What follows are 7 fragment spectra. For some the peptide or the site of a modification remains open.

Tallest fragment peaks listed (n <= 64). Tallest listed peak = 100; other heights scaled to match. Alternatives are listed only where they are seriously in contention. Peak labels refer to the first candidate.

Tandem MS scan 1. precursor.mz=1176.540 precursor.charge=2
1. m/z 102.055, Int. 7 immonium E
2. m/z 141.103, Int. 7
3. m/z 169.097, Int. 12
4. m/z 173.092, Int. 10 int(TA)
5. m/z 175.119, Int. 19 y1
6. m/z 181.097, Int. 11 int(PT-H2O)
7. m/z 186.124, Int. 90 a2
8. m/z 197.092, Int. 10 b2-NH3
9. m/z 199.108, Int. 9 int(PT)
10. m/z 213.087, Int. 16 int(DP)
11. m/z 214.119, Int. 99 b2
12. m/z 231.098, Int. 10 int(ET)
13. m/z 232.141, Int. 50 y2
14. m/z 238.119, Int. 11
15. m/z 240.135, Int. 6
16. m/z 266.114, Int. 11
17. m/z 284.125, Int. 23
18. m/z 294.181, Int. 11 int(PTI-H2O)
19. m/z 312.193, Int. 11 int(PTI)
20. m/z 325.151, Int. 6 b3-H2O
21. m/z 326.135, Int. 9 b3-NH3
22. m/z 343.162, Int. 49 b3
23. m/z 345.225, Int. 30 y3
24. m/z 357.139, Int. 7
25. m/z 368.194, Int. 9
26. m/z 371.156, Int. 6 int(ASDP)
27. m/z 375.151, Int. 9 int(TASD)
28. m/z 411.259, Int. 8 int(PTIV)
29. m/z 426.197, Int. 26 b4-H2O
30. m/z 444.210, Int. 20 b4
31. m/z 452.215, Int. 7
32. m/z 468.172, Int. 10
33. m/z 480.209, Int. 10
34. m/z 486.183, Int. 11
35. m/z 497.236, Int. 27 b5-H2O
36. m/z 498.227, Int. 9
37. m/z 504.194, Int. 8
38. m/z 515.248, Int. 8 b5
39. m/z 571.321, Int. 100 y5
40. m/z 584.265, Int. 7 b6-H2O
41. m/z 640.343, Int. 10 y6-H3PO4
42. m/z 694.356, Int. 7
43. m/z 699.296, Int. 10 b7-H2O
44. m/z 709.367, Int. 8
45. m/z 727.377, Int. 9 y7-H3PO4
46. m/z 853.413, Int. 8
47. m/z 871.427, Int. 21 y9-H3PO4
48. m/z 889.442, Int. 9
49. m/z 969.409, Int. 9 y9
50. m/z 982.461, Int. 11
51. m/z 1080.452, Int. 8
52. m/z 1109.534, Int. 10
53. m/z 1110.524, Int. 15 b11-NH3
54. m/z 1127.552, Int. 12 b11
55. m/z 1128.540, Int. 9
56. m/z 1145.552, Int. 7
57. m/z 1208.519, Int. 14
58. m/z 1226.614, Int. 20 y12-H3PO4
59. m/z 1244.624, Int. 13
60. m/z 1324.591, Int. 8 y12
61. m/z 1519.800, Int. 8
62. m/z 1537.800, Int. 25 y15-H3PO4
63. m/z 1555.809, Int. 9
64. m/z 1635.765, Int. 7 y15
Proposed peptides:
#1 NVETASDPTIVQQGSSS(ph)PELGR (probable)

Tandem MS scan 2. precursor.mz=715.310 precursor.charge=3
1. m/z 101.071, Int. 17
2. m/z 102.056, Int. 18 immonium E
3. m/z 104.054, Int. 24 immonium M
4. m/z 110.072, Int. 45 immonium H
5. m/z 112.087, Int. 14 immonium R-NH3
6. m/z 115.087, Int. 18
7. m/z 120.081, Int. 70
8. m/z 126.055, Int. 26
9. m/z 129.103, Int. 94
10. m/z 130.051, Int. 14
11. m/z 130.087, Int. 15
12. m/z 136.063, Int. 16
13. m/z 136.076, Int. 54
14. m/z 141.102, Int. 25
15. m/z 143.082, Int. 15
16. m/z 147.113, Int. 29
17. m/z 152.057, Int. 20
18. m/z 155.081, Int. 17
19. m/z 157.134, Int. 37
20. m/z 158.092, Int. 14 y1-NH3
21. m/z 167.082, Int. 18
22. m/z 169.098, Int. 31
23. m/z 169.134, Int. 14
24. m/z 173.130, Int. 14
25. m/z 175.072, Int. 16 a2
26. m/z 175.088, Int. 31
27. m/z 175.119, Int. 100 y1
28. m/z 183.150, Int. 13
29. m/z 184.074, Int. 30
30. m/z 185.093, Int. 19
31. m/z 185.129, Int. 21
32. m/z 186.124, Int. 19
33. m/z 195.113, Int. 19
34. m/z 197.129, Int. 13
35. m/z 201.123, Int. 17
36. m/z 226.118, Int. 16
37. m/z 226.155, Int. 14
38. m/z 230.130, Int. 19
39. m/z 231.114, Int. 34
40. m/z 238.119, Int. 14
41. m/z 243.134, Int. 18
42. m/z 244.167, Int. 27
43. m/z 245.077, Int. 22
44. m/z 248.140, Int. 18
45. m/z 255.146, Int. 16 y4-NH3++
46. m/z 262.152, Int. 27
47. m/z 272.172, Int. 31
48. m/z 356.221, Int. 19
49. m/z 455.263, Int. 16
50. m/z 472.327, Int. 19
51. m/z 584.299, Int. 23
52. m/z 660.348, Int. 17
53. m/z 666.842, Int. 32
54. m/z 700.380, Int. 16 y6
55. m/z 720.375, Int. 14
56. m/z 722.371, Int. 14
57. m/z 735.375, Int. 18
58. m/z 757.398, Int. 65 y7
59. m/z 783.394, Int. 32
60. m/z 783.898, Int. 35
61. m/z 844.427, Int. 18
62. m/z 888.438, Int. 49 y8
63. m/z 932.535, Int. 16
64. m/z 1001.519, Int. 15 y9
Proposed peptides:
#1 DSNNALTES(ph)MLMGSSTLHR (unlikely)
#2 DSNNALT(ph)ESMLMGSSTLHR (unlikely)
#3 DS(ph)NNALTESMLMGSSTLHR (unlikely)
These differ only in where the modification sits.

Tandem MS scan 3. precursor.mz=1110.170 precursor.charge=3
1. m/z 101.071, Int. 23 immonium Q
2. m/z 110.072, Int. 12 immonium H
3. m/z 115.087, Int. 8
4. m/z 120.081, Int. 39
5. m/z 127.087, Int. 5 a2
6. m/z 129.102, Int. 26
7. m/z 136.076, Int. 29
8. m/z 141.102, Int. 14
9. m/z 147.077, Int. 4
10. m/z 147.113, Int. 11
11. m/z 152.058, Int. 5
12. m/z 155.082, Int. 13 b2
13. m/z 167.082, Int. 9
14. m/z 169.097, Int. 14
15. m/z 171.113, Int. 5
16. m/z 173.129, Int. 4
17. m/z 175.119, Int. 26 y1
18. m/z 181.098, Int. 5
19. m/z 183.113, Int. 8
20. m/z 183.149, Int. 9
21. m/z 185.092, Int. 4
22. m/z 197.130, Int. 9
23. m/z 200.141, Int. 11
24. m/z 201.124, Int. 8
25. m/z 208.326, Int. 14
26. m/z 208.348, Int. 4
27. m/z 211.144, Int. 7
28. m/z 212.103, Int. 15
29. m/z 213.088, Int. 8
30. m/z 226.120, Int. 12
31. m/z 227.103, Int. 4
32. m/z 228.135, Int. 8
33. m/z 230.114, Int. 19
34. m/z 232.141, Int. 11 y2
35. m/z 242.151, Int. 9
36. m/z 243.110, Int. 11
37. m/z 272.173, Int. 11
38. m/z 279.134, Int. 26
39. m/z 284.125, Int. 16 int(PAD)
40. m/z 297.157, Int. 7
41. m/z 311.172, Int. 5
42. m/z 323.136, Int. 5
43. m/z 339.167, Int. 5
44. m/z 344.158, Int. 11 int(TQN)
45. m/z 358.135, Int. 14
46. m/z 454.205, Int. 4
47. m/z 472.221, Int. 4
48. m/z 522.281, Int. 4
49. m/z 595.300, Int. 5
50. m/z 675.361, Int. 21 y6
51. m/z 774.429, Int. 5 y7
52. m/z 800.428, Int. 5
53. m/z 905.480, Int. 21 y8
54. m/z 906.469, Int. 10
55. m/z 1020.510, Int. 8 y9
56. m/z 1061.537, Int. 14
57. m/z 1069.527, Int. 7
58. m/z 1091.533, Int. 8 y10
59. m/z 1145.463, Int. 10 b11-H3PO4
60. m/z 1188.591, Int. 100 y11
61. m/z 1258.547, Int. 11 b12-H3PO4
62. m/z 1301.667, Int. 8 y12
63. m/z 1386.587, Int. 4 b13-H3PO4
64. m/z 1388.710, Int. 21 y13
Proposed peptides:
#1 GPPT(ph)HDENGEEIQTQNISIPADMVGC(cam)IIGR (probable)

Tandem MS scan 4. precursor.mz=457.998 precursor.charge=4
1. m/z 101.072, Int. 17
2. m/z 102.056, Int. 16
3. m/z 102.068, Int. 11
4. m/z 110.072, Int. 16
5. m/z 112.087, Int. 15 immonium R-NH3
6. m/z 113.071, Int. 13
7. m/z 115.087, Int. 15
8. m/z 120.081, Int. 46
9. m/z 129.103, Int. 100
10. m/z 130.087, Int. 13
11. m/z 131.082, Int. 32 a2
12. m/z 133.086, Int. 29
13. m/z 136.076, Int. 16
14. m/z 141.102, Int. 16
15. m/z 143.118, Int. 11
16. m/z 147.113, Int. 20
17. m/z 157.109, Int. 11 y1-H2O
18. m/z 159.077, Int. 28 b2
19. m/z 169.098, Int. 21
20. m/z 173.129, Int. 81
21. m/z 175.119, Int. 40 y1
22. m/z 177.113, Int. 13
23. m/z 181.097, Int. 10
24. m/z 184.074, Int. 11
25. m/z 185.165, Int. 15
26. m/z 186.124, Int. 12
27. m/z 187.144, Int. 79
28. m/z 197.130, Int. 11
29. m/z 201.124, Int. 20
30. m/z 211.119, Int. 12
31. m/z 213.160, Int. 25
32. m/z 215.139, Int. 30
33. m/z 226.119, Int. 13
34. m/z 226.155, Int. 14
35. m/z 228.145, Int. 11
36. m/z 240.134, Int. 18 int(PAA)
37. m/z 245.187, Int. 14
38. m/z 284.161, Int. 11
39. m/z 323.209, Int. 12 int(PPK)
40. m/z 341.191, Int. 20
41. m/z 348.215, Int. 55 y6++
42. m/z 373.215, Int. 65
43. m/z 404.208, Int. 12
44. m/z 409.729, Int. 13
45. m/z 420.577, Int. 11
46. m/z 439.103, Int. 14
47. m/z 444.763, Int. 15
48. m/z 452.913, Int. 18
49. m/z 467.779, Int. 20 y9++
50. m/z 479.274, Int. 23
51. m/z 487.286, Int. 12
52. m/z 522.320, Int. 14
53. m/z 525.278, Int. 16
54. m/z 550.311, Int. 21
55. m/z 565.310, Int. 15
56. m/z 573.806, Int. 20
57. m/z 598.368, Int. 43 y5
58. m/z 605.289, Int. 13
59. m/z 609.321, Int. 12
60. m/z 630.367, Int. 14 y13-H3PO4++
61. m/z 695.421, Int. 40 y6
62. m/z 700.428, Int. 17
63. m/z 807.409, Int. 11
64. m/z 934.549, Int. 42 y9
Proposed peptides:
#1 ASITVT(ph)GGKPAAPPKPTR (likely)
#2 ASIT(ph)VTGGKPAAPPKPTR (unlikely)
These differ only in where the modification sits.

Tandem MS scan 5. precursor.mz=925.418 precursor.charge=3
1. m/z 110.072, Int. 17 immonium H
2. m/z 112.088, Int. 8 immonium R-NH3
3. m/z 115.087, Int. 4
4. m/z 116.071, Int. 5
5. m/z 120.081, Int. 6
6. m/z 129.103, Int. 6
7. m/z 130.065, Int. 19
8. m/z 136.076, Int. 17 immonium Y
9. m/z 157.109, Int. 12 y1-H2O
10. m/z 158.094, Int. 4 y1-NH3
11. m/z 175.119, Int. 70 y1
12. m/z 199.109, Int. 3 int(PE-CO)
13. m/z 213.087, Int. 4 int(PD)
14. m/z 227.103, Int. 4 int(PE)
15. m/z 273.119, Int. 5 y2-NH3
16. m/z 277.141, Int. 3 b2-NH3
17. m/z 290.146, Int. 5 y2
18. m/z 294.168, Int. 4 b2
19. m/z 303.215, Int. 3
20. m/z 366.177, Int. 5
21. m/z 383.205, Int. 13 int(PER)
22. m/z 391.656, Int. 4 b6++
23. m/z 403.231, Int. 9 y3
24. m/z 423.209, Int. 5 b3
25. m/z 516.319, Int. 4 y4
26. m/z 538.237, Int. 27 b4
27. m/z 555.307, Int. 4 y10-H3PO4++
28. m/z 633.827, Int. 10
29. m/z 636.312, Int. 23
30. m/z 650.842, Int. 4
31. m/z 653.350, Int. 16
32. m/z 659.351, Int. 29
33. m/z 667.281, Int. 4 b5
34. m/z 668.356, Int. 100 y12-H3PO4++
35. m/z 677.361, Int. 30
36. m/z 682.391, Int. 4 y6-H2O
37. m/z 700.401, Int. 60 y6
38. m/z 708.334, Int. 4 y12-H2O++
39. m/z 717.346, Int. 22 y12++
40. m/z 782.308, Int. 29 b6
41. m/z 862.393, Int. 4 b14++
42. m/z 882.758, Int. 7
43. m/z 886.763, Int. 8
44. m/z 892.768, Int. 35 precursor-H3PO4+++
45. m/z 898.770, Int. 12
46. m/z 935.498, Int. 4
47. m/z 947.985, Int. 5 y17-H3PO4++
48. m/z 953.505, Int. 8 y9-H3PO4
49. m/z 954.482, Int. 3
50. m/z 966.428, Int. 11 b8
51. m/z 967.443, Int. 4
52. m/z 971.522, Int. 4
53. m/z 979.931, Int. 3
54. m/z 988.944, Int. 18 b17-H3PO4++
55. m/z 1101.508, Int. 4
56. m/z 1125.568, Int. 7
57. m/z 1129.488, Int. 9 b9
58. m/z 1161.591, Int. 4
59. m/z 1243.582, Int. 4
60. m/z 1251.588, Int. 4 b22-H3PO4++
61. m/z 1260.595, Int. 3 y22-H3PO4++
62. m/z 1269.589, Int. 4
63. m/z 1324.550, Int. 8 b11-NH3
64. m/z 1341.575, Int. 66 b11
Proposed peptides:
#1 RHEDEDLAYPDPERPSS(ph)PSLLDR (probable)

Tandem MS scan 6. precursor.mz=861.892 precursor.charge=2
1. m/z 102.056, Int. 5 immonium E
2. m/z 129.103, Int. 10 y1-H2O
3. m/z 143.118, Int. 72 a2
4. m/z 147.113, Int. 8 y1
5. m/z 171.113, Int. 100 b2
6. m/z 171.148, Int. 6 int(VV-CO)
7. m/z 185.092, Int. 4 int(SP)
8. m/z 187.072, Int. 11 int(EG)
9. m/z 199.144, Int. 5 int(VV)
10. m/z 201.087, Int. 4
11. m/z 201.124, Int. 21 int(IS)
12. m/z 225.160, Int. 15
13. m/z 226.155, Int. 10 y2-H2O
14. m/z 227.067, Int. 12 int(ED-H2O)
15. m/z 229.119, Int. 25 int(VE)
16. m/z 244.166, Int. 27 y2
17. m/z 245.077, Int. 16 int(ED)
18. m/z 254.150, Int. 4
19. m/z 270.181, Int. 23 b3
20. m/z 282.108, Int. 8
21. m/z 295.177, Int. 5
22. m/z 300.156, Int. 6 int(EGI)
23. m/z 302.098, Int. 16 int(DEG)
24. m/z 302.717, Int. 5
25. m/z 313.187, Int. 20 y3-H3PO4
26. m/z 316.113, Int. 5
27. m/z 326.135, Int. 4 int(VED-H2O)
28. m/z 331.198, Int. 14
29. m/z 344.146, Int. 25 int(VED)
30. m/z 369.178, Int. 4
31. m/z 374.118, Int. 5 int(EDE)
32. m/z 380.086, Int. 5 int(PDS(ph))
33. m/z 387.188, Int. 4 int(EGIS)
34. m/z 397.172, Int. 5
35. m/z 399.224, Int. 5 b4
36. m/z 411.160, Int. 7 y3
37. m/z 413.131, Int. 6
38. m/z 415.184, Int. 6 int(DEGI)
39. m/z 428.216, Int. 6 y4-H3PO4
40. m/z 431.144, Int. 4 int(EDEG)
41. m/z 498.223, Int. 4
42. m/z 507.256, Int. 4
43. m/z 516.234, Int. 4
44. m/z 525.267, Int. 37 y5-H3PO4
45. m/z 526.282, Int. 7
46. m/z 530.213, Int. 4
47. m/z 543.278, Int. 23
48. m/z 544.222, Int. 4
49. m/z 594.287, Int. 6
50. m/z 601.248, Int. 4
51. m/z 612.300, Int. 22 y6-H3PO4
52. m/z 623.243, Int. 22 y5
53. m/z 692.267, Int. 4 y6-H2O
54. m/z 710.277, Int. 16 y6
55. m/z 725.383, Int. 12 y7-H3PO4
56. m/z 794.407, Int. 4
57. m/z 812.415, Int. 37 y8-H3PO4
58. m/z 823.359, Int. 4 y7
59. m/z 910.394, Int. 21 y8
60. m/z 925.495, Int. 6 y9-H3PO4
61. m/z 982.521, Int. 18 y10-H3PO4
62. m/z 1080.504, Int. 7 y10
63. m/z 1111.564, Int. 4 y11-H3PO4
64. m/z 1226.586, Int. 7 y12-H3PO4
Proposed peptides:
#1 AVVEDEGISLSPDS(ph)PK (probable)

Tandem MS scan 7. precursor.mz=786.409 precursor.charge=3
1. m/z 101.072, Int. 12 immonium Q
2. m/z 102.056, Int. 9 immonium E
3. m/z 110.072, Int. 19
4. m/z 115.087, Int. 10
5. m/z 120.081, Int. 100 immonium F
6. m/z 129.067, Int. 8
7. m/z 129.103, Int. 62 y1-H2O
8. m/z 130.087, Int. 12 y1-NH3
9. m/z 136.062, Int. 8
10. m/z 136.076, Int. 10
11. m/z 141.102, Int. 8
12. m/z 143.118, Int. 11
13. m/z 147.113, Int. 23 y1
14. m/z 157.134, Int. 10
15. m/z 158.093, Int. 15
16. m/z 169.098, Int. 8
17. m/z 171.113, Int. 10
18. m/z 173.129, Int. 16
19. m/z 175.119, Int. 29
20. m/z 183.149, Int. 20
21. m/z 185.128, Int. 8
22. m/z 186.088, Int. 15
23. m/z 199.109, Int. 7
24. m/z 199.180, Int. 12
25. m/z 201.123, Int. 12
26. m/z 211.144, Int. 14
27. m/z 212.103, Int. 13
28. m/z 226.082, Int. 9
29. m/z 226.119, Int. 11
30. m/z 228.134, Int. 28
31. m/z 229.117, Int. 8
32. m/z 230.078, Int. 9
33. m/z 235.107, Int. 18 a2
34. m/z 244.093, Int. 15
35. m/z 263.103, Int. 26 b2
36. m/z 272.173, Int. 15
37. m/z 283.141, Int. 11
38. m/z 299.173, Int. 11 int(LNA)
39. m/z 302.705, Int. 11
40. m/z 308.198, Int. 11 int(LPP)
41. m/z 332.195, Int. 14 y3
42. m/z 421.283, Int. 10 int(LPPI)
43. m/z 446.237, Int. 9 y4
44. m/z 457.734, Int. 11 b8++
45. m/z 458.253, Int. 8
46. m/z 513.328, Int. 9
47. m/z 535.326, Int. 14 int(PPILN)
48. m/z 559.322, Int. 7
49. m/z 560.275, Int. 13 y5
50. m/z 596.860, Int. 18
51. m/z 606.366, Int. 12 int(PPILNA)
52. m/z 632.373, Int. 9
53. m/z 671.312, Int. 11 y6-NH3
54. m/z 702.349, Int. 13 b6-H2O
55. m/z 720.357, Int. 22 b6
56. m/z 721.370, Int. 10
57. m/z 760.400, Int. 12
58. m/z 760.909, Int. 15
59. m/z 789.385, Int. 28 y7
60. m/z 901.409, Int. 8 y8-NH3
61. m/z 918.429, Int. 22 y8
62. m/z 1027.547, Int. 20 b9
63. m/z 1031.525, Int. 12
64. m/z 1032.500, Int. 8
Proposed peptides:
#1 FDTDKLPPILNALETQNNGQK isolated at M+1 (probable)

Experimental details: The sample comes from Neurospora crassa. The peptides come from proteins digested with trypsin. Spectrometer: Q Exactive.